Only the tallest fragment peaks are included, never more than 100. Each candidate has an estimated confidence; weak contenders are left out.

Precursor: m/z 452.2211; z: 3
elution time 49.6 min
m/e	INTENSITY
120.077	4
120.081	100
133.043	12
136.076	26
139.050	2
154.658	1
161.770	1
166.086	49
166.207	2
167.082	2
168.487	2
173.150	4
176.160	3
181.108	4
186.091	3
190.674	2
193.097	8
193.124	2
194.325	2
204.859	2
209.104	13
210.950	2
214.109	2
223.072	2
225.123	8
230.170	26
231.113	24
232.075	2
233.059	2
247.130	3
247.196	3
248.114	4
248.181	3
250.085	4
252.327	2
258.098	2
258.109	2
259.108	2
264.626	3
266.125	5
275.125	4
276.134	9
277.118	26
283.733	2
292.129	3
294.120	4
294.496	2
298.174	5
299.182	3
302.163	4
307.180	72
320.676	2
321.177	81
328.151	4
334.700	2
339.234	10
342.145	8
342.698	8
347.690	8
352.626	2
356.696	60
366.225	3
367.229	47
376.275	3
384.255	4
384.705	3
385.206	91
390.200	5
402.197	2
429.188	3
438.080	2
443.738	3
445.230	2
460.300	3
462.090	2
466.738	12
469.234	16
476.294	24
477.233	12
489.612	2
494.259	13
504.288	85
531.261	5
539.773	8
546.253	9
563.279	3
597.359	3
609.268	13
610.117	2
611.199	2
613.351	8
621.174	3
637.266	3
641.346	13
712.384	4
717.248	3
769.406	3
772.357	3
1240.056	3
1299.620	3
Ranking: {"[TMT6plex]-HHHAGYEQF": "almost certain"}
PTMs: a TMT 6/10/11-plex tag on the N-terminus | Molecular formula: C59[13C]4H84N17[15N]O16 | Calculated monoisotopic mass: 1353.6417 Da | Precursor error: -0.2 ppm | Bonds covered: 8 of 8 | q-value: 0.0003 | Protein match: Lysosome-associated membrane glycoprotein 2 (LAMP2, P13473) | Location: 402-410 | Organism: Homo sapiens | Observed mass: 1353.641 Da | Order not shown by the fragments: none
Assigned peaks: 120.081 Imm-F, 136.076 Imm-Y, 166.086 y1, 181.108 internal-HA-CO, 209.104 internal-HA, 230.170 tag ion, 247.130 internal-HH-CO, 258.109 internal-EQ, 266.125 internal-HAG, 275.125 internal-HH, 276.134 y2-H2O, 277.118 y2-NH3, 292.129 internal-AGY, 321.177 b3^2+, 339.234 a1, 347.690 b4-H2O^2+, 356.696 b4^2+, 367.229 b1, 385.206 b5^2+, 429.188 internal-HAGY, 466.738 b6^2+, 476.294 a2, 504.288 b2, 531.261 b7^2+, 613.351 a3, 641.346 b3, 712.384 b4, 769.406 b5

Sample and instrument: This sample is of Homo sapiens origin. Sample details: material: lung tissue; clinical group: never-smoker lung adenocarcinoma without EGFR or ALK alteration; extract: tryptic peptides, high-pH reversed-phase fraction, global proteome; fraction: 12. Cleaved with trypsin. Instrument: Q Exactive, HCD.